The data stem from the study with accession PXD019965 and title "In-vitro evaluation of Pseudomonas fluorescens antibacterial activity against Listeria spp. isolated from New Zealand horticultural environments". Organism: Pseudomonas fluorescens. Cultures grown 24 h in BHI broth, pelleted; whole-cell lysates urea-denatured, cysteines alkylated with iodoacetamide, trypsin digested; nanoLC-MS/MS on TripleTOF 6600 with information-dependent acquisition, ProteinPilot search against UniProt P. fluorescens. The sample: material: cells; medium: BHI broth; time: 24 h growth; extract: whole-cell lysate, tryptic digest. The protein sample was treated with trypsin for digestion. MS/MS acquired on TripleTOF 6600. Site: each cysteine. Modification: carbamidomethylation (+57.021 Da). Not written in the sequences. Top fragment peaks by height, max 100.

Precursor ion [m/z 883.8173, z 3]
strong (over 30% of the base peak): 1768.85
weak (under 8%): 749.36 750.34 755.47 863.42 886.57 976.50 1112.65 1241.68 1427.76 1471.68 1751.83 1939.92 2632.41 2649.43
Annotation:
755.47 → y7
1112.65 → y10 +NDK
1241.68 → y11 +E
1427.76 → y12 +W
2649.43 → p
Interpretation: QLATGGKEPLVQWENDKPTVVALR
Confidence in the match: tentative, 60%
Other contenders: another sequence or form [tentative, 40%]
Observed mass: 2648.430 Da